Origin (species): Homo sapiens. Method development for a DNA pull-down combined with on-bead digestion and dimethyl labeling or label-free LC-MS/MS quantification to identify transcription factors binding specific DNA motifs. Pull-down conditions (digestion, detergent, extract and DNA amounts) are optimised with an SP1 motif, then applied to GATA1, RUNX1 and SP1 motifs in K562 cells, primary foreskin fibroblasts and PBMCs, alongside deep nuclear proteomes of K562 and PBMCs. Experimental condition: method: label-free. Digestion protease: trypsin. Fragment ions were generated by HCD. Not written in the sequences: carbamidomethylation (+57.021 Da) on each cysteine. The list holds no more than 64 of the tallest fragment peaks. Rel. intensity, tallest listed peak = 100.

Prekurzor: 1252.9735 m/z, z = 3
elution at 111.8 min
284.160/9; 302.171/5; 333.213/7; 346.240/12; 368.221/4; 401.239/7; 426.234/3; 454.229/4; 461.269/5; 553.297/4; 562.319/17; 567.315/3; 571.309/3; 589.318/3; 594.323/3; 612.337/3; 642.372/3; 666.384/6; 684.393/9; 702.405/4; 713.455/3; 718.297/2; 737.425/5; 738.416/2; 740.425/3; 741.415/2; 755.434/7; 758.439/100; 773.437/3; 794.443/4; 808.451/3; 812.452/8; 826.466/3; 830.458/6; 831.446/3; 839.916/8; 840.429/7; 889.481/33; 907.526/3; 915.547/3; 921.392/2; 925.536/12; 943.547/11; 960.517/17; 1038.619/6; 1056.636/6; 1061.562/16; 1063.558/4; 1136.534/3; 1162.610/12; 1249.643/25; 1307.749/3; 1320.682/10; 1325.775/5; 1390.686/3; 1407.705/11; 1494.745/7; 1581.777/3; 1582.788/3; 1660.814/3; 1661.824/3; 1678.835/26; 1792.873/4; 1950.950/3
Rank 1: TSLVSTIAGILSTVTTSSSGTNPSSSASTTAMPVTQSVK (almost certain, 99%)
Chemical formula: C156H270N42O62S
Theoretical neutral mass: 3755.8986 Da
From protein: Vascular endothelial zinc finger 1 (VEZF1, Q14119)
Location: 126-164
Peak assignments: {"b3-18": 284.160, "b3": 302.171, "y3": 333.213, "b4": 401.239, "int PVTQ": 426.234, "y4": 461.269, "y5": 562.319, "b6-18": 571.309, "b6": 589.318, "int PVTQSV": 612.337, "b7-18": 684.393, "b7": 702.405, "y7-18": 740.425, "y7-17": 741.415, "b8-18": 755.434, "y7": 758.439, "b8": 773.437, "b9-18": 812.452, "b9": 830.458, "y17^2": 839.916, "y8": 889.481, "a10": 915.547, "b10-18": 925.536, "b10": 943.547, "y9": 960.517, "b11-18": 1038.619, "b11": 1056.636, "y10": 1061.562, "y11": 1162.610, "y12": 1249.643, "y13": 1320.682, "b14-18": 1325.775, "y14-17": 1390.686, "y14": 1407.705, "y15": 1494.745, "y16": 1581.777, "y16+i": 1582.788, "y17-18": 1660.814, "y17-18+i": 1661.824, "y17": 1678.835, "y18": 1792.873, "y20": 1950.950}